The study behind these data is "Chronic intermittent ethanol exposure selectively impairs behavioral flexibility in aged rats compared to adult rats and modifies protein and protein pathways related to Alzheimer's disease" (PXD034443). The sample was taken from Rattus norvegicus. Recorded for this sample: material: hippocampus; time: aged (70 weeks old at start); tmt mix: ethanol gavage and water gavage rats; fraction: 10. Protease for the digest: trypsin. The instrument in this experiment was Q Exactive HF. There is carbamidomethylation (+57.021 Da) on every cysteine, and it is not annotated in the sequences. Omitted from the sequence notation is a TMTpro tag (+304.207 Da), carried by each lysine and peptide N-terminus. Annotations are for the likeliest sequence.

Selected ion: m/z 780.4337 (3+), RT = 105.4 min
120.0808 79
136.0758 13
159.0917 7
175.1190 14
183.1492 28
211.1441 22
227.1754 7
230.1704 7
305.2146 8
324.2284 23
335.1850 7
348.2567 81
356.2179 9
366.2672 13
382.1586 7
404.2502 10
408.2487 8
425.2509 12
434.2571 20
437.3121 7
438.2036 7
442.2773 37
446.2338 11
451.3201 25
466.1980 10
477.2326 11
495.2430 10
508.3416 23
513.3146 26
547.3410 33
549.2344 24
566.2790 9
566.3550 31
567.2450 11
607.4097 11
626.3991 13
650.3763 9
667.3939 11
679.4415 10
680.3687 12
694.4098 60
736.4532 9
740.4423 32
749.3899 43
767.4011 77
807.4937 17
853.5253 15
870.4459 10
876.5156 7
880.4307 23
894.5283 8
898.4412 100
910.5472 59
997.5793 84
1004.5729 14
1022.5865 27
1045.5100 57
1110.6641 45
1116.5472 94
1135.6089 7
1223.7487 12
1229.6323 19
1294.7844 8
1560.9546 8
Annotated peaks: F immonium (120.0808), y1 (175.1190), int II (227.1754), intact tag (305.2146), y4-17 (425.2509), y4 (442.2773), y5 (513.3146), y6 (626.3991), b3 (680.3687), y7 (740.4423), b4-18 (749.3899), b4 (767.4011), y8 (853.5253), a5 (870.4459), b5-18 (880.4307), b5 (898.4412), y9 (910.5472), y10 (997.5793), b6 (1045.5100), y11 (1110.6641), b7 (1116.5472), y12 (1223.7487), b8 (1229.6323), y13 (1294.7844)
Call: NFNSMFAIISGLNLAPVAR
ID confidence: very strong, 99%
Also possible: n/a
Modifications: only the fixed ones; Molecular formula: C100[13C]7H172N26[15N]2O28S; Theoretical neutral mass: 2338.2792 Da; Matched intensity: 57%; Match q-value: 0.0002